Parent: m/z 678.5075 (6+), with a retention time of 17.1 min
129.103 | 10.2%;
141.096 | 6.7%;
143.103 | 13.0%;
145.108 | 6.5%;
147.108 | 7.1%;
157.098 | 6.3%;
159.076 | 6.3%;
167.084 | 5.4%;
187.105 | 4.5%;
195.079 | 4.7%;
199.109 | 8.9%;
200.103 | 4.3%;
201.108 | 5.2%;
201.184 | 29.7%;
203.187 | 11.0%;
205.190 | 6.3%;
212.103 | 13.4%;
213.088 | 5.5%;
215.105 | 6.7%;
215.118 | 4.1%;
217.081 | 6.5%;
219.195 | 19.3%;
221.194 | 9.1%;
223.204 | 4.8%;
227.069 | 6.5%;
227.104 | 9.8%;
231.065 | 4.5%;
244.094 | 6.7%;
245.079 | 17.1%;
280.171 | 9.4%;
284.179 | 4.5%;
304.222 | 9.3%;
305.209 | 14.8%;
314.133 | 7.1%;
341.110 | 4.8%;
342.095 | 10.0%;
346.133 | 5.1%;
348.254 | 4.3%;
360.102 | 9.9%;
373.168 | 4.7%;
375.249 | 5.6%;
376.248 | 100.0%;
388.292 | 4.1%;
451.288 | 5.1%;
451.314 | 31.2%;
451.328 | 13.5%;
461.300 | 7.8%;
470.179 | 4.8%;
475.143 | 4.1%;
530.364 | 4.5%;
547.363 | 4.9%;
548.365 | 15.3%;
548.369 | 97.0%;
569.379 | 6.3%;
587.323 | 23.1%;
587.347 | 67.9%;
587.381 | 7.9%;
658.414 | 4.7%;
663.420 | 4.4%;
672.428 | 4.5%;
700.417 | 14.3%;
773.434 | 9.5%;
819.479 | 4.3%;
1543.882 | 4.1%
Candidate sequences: {"(+304.21)-APNLAN(+0.98)AGPK(+304.21)PESSSVAQDDEDVDETGVDPK(+304.21)": 0.40, "(+304.21)-APNLANAGPK(+304.21)PESSSVAQDDEDVDETGVDPK(+304.21) as its M+1 isotope": 0.15}
The 1 Da shift has two readings: isotope or deamidation.
Neutral mass: 4065.001 Da
Fragment matches (top candidate):
| m/z | ion |
|---|---|
| 159.076 | internal-TG |
| 187.105 | internal-SV |
| 212.103 | internal-PN |
| 217.081 | internal-ES |
| 305.209 | intact tag |
| 314.133 | internal-PES |
| 348.254 | a1 |
| 360.102 | internal-DDE |
| 373.168 | internal-TGVD |
| 376.248 | b1 |
| 451.314 | y1 |
| 548.369 | y2 |
| 587.347 | b3 |
| 658.414 | internal-AGPK(+304.21) |
| 672.428 | a4 |
| 700.417 | b4 |
| 819.479 | y5 |
| 1543.882 | b10 |

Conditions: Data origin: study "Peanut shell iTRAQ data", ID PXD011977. Sample origin: Arachis hypogaea. Conditions of this sample: run type: fraction series; material: shell; extract: high-pH reversed-phase peptide fraction; itraq channels: mixed treatment conditions. Cleavage enzyme: trypsin. The mass spectrometer was TripleTOF 5600.